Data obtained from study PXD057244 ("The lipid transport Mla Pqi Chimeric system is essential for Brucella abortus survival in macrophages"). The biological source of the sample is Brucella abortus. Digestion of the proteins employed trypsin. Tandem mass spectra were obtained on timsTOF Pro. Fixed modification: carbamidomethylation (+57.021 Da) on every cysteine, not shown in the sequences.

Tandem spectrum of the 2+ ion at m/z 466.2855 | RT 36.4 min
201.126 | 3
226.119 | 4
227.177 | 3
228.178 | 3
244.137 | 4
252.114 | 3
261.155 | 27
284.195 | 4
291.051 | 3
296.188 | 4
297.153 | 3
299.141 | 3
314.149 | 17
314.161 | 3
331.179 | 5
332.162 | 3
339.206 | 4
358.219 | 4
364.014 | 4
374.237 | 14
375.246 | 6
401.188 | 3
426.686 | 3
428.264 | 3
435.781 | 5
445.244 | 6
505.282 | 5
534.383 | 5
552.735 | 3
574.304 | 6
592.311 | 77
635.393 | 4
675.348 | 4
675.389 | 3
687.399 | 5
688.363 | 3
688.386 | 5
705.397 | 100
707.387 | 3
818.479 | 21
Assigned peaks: 227.177 b2, 261.155 y2, 332.162 internal LSM, 374.237 y3, 445.244 internal ILSM, 505.282 y4, 574.304 y5-H2O, 592.311 y5, 688.363 y6-NH3, 705.397 y6, 818.479 y7
Best match: LILSMINK
Certainty: 99%
Modified residues: none; Elemental formula: C42H78N10O11S; Calculated monoisotopic mass: 930.5572 Da; Intensity explained: 69%; Protein: Hypothetical glycine betaine/L-proline ABC transporter, periplasmic glycine betaine-binding protein (BruAb1_1566, Q57BU2); Protein positions: 165-172; Species: Brucella abortus